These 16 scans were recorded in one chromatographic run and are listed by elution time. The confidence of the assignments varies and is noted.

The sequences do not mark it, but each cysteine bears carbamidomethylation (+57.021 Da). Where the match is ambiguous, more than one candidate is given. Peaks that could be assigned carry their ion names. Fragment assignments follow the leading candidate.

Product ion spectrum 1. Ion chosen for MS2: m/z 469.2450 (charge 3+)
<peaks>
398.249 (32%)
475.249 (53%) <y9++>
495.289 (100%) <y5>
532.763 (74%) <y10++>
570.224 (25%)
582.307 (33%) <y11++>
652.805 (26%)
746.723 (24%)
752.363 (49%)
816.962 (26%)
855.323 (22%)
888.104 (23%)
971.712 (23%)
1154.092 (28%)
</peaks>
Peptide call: ELVDYGPHPPPGK (confidence 0.90)
Molecular formula: C65H96N16O19 | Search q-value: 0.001 | Measured neutral mass: 1404.713 Da

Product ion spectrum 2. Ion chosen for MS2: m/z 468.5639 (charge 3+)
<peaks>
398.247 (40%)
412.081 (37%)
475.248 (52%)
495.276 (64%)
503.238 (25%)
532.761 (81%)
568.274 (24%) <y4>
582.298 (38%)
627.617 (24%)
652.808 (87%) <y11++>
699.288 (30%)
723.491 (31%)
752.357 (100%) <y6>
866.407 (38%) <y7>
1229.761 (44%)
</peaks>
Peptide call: VGPFHNPSETYR (confidence 0.90)
Molecular formula: C63H90N18O19 | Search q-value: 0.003 | Measured neutral mass: 1402.670 Da

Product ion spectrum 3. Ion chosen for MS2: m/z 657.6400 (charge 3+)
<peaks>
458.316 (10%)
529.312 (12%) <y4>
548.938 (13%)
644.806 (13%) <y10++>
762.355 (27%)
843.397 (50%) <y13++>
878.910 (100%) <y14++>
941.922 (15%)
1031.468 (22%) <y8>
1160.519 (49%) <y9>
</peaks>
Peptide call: DVAYSFKEDEEEEKPR (confidence 0.90)
Molecular formula: C85H127N21O33 | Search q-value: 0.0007 | Measured neutral mass: 1969.898 Da

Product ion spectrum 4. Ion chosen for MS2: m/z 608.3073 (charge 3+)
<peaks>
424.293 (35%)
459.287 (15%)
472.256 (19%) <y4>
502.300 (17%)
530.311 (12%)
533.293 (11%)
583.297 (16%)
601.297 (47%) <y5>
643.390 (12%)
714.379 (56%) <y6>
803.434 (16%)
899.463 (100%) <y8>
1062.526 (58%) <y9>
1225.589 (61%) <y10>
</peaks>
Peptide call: IQEQVYYGQIESHTK (confidence 0.90)
Molecular formula: C81H123N21O27 | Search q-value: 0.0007 | Measured neutral mass: 1821.900 Da

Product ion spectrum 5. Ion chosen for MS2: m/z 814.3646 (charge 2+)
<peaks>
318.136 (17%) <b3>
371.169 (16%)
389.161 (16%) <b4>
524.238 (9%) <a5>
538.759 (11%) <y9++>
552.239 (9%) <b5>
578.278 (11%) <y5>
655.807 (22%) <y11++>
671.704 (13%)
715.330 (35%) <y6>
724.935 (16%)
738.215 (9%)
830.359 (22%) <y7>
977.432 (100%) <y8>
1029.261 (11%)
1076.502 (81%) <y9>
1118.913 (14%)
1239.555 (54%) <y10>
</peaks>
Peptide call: STEAYVFDHSNMAR (confidence 0.99)
Molecular formula: C69H102N20O24S | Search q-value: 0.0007 | Measured neutral mass: 1626.715 Da

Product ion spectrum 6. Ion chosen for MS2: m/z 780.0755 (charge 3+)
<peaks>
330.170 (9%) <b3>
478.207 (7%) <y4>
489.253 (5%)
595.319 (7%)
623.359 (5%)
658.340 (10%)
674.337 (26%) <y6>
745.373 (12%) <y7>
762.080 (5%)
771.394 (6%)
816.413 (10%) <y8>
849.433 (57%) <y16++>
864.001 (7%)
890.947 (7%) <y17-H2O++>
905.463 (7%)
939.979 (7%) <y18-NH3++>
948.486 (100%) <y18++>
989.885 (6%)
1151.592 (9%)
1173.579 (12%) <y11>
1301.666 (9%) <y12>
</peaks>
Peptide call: EVTIPTPVAEKEEVAAPVSDEK (confidence 0.90)
Molecular formula: C102H168N24O38 | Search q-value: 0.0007 | Measured neutral mass: 2337.205 Da

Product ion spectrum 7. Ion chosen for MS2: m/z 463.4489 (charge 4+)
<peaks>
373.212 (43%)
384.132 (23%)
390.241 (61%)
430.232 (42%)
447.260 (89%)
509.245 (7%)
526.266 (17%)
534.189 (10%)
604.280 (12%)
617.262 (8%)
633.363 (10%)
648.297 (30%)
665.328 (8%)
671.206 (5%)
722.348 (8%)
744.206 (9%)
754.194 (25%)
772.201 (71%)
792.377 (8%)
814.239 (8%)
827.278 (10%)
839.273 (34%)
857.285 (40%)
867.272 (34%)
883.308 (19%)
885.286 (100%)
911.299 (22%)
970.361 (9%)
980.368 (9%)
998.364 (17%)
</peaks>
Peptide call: no peptide assigned
Measured neutral mass: 1849.766 Da

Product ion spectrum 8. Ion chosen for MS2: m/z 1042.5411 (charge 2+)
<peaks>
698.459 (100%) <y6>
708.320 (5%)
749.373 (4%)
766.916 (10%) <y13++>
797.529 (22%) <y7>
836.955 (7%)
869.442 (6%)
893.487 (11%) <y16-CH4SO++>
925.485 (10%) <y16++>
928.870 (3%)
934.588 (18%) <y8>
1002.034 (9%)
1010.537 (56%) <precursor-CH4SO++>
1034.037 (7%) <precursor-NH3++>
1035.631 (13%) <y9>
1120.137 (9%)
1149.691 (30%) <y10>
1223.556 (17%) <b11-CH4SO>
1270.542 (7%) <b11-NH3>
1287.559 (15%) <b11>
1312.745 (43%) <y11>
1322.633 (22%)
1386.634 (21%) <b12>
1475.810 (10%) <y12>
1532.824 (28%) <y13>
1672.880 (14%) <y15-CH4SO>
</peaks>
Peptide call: SFIGM(+15.99)GYYNTHVPTVILR (confidence 0.99)
Molecular formula: C96H146N24O26S | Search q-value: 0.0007 | Measured neutral mass: 2083.068 Da

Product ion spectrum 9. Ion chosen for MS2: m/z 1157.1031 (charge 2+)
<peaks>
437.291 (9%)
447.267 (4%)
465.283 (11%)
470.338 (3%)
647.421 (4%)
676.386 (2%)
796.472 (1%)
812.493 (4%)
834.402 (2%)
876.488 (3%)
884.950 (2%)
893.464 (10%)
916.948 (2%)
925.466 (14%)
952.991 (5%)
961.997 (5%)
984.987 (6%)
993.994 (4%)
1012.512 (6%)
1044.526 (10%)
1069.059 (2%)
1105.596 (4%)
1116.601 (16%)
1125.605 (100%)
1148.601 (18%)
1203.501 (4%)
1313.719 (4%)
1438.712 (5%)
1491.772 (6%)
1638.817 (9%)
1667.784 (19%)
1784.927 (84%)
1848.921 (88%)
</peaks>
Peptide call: no peptide assigned
Measured neutral mass: 2312.192 Da

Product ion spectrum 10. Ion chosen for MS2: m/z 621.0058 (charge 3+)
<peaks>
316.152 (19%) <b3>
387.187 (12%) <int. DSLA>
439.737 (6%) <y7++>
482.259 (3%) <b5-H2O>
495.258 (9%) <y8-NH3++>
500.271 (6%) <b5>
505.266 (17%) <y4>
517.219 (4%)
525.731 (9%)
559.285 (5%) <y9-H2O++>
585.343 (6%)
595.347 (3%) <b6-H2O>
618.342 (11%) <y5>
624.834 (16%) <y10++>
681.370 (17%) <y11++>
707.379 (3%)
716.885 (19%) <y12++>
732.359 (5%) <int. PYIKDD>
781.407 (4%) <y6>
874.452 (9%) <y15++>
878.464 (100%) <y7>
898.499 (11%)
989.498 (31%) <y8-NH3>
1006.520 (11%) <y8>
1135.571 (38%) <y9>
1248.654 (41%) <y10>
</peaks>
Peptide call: LDSLALLEQPYIKDDK (confidence 0.99)
Molecular formula: C84H137N19O28 | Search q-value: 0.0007 | Measured neutral mass: 1859.996 Da

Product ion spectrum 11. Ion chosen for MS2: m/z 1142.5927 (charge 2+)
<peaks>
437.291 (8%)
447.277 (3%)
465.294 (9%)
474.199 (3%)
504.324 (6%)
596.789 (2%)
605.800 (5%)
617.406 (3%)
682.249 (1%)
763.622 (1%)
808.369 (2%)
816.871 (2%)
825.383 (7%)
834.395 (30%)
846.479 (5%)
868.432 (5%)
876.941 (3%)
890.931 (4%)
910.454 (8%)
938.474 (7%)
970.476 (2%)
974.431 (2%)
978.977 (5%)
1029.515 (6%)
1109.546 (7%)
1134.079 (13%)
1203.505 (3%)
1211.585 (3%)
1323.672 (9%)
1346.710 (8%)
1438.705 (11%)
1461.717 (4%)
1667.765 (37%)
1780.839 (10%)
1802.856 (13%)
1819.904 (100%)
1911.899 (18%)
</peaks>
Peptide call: unidentified
Measured neutral mass: 2283.171 Da

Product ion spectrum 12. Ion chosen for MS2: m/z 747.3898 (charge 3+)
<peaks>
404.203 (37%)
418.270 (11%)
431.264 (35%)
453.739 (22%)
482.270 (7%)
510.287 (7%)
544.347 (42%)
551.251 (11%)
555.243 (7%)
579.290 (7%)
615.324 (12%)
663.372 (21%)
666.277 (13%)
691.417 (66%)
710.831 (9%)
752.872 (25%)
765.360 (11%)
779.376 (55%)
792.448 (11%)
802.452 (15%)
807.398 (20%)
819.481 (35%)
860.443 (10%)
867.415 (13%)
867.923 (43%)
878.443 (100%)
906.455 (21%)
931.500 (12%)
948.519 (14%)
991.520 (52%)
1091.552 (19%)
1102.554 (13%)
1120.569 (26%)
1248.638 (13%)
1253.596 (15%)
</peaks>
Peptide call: no confident match
Measured neutral mass: 2239.148 Da

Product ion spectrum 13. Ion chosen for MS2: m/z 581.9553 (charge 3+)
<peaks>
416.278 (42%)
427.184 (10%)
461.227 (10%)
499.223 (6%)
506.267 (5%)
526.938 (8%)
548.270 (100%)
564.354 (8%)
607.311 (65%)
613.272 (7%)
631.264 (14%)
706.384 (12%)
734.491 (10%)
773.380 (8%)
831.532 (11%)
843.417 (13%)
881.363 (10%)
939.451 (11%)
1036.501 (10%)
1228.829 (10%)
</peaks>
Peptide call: unassigned
Measured neutral mass: 1742.844 Da

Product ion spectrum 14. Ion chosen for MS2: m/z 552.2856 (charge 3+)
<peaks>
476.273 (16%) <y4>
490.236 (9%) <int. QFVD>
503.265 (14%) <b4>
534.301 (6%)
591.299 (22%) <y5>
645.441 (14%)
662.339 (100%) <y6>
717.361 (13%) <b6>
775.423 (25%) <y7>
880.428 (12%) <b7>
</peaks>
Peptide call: VQQFVDYIADLESK (confidence 0.90)
Molecular formula: C75H115N17O25 | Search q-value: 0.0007 | Measured neutral mass: 1653.835 Da

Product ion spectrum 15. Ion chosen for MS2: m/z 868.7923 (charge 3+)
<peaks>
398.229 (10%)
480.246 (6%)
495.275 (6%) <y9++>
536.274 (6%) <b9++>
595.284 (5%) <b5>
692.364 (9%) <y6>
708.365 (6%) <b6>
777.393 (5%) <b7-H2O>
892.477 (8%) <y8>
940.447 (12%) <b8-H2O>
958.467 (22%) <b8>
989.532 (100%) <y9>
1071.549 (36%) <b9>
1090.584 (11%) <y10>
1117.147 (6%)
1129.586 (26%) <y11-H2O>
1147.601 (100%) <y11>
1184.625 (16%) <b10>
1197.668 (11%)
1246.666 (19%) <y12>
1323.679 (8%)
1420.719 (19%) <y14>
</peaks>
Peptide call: TQHLDLSYLLSSVGTPSLSSTEIR (confidence 0.90)
Molecular formula: C113H186N30O40 | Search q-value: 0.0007 | Measured neutral mass: 2603.355 Da

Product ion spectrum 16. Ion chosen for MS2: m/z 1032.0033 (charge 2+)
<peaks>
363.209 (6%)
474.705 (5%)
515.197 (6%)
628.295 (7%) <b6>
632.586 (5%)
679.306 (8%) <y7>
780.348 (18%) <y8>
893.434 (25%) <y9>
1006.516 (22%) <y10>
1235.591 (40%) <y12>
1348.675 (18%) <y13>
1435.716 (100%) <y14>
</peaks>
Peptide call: DDIGNISINDILTGGSDSTR (confidence 0.90)
Molecular formula: C83H139N25O36 | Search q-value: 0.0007 | Measured neutral mass: 2061.992 Da

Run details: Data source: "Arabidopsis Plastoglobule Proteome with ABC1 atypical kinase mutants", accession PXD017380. Biological source: Arabidopsis thaliana. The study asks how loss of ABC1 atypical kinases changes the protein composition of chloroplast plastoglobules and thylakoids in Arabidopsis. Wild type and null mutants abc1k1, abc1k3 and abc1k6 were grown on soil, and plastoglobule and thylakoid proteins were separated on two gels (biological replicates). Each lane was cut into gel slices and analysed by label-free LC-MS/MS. Recorded for this sample: strain: Col-0; time: 2.5 weeks growth; medium: soil, 16 hour photoperiod. Protease for the digest: trypsin. The spectra were recorded on Q Exactive.